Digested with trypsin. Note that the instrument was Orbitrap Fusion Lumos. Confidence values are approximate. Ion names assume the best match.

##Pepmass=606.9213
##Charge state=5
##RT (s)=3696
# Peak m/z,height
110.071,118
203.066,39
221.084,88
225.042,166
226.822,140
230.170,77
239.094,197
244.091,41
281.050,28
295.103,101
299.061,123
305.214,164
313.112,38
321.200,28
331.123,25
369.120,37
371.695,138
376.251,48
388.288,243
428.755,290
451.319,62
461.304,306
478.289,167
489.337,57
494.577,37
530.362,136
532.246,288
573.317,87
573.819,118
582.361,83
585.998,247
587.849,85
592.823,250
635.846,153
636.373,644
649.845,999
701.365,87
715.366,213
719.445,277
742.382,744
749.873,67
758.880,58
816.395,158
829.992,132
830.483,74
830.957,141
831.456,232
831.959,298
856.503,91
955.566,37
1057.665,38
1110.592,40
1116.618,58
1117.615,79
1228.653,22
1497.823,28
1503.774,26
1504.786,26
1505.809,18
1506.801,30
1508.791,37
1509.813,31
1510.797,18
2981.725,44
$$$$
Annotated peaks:
110.071  imm. H
203.066  int. SD
244.091  int. DQ
305.214  tag ion
313.112  int. SDQ-H2O
331.123  int. SDQ
371.695  y8++
376.251  b1
428.755  b5++
478.289  b6++
489.337  b2
530.362  int. PK[+304.2071]
532.246  y6
587.849  y9++
592.823  b9++
636.373  y10++
649.845  b10++
715.366  b11++
719.445  b4
742.382  y8
749.873  b12-H2O++
758.880  b12++
816.395  b13++
856.503  b5
955.566  b6
Putative peptide: [+304.2071]-ALMVHVGGDNMSDQPK[+304.2071]PLGGGGER
Conf.: 99%
Molecular formula: C116[13C]14H214N34[15N]4O40S2
Monoisotopic mass: 3029.5672 Da
Intensity explained: 58%
Bonds covered: 14 of 23
Neutral mass: 3029.570 Da
Order not fixed by the main ion series: M3-V4, G7-D9, P17-L18, G19-R24